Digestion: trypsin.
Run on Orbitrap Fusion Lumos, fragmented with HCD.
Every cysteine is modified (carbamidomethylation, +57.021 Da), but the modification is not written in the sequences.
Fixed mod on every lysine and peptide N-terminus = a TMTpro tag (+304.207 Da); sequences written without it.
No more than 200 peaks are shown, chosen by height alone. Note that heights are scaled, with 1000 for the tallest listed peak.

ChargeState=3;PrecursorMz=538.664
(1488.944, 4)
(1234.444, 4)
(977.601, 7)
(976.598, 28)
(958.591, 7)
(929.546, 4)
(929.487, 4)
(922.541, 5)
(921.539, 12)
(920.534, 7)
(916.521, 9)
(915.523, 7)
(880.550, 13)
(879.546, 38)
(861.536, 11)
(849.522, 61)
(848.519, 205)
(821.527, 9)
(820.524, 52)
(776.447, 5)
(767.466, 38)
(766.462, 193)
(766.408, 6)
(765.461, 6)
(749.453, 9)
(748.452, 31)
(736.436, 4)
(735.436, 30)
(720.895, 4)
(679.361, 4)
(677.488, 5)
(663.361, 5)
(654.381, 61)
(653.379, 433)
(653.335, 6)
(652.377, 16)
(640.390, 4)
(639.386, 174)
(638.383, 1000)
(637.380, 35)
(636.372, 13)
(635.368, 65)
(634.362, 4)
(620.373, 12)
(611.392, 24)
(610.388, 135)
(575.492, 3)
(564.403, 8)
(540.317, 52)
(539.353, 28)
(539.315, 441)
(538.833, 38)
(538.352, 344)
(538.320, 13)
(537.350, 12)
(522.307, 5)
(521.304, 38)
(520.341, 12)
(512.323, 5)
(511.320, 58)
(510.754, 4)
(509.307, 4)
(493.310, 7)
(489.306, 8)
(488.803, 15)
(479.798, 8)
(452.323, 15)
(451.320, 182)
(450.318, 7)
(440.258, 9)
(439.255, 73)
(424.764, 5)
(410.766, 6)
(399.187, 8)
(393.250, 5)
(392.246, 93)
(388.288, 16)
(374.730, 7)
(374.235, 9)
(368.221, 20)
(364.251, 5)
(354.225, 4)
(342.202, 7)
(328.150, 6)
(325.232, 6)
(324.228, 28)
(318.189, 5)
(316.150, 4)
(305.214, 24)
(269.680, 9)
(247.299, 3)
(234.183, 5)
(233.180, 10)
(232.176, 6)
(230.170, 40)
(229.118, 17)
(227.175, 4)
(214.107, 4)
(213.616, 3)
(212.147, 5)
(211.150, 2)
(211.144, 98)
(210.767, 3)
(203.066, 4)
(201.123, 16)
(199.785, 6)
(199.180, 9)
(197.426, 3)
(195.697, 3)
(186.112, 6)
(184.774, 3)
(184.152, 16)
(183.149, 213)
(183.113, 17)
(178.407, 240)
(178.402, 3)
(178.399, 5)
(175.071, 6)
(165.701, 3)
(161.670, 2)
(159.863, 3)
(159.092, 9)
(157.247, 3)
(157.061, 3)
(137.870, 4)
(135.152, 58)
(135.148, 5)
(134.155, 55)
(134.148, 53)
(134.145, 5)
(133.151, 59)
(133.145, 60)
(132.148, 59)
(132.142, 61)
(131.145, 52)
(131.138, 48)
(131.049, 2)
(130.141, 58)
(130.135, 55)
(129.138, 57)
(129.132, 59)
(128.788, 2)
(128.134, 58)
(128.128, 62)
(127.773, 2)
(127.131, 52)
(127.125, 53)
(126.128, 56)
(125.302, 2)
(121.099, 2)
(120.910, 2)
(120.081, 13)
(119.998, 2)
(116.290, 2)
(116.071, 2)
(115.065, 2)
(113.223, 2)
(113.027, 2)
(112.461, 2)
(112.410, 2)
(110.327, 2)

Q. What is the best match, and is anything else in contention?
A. SFVPLLDSK 99%

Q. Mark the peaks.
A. {"638.383": "b3", "653.379": "y3", "183.149": "int PL-28", "848.519": "b5", "766.462": "y4", "451.320": "y1", "639.386": "b3 iso1", "610.388": "a3", "211.144": "int PL", "392.246": "b1", "439.255": "int PLLD", "635.368": "y3-18", "128.128": "tag reporter", "132.142": "tag reporter", "654.381": "y3 iso1", "849.522": "b5 iso1", "133.145": "tag reporter", "129.132": "tag reporter", "132.148": "tag reporter", "133.151": "tag reporter", "130.141": "tag reporter", "511.320": "a2", "128.134": "tag reporter", "135.152": "tag reporter", "129.138": "tag reporter", "126.128": "tag reporter", "134.155": "tag reporter", "130.135": "tag reporter", "134.148": "tag reporter", "127.125": "tag reporter", "820.524": "a5", "131.145": "tag reporter", "127.131": "tag reporter", "131.138": "tag reporter", "879.546": "y5", "521.304": "b2-18", "767.466": "y4 iso1", "748.452": "y4-18", "735.436": "b4", "324.228": "int PLL", "976.598": "y6", "305.214": "intact tag", "611.392": "a3 iso1", "229.118": "int LD", "201.123": "int LD-28", "184.152": "int PL-28 iso1", "452.323": "y1 iso1", "488.803": "y6^2", "880.550": "y5 iso1", "636.372": "y3-18 iso1", "120.081": "imm(F)", "620.373": "b3-18", "520.341": "y2-18", "861.536": "y5-18", "440.258": "int PLLD iso1", "269.680": "y2^2", "199.180": "int LL-28", "821.527": "a5 iso1", "749.453": "y4-18 iso1", "489.306": "y6^2 iso1", "479.798": "y6-18^2", "342.202": "int LLD", "958.591": "y6-18", "374.730": "y4-18^2", "977.601": "y6 iso1", "175.071": "int DS-28", "325.232": "int PLL iso1", "393.250": "b1 iso1", "212.147": "int PL iso1", "318.189": "y3-18^2", "135.148": "tag reporter", "512.323": "a2 iso1", "364.251": "a1", "522.307": "b2-18 iso1", "134.145": "tag reporter", "640.390": "b3 iso2", "203.066": "int DS", "736.436": "b4 iso1", "227.175": "int LL", "316.150": "int LDS"}

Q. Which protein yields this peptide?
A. Cytoplasmic dynein 2 intermediate chain 1 (DYNC2I1, Q8WVS4), residues 667 to 675.

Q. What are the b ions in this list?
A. b1, b3, b4 and b5.

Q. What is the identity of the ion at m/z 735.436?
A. m/z 735.436 is labelled b4, which refers to the first 4 residues (SFVP), charge 1+.